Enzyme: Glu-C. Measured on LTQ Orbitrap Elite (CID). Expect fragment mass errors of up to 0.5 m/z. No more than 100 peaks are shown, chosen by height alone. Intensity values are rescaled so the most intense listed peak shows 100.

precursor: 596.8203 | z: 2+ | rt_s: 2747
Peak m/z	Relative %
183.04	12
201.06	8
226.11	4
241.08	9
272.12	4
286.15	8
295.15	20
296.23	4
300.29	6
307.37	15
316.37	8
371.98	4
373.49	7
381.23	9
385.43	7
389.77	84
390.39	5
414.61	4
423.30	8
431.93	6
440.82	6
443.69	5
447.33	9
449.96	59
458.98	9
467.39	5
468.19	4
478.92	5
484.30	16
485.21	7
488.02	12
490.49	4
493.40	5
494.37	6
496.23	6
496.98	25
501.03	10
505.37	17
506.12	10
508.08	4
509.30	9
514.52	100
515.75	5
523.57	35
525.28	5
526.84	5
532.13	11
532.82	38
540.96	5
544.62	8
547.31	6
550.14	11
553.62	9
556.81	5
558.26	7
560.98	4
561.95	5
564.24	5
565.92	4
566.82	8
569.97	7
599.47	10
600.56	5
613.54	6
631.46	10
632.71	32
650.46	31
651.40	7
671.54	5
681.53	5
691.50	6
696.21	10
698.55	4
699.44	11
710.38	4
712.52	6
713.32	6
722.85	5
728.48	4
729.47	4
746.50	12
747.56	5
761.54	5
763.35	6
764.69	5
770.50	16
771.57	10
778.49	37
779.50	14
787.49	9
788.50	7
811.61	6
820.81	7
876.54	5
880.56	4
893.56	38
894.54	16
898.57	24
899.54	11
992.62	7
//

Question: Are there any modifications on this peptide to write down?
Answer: Yes. Present: acetylation on the N-terminus.

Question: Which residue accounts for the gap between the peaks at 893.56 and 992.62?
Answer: gap=99.06; residue=valine (V); residue mass=99.07

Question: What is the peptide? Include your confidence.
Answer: {"[+42.0106]-SAVDKRAKFE": "99%"}

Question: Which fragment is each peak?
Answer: 183.04 [b2-H2O] | 201.06 [b2] | 295.15 [y2] | 300.29 [b3] | 389.77 [y6++] | 423.30 [y3] | 447.33 [y7++] | 449.96 [b8++] | 494.37 [y4] | 496.98 [y8++] | 523.57 [b9++ or y9-H2O++] | 525.28 [b5-H2O] | 650.46 [y5] | 651.40 [y5 isotope] | 699.44 [b6] | 770.50 [b7] | 771.57 [b7 isotope] | 778.49 [y6] | 779.50 [y6 isotope] | 876.54 [y7-NH3] | 880.56 [b8-H2O] | 893.56 [y7] | 894.54 [y7 isotope] | 898.57 [b8] | 899.54 [b8 isotope] | 992.62 [y8]

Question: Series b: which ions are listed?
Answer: b2, b3, b6, b7 and b8.

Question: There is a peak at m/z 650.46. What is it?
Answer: The ion y5 gives the peak at m/z 650.46; it corresponds to the last 5 residues (RAKFE), charge 1+.

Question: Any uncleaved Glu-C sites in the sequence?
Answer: Zero missed sites.

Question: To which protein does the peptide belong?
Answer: Farnesyl pyrophosphate synthase (fps1, O14230), residues 2 to 11.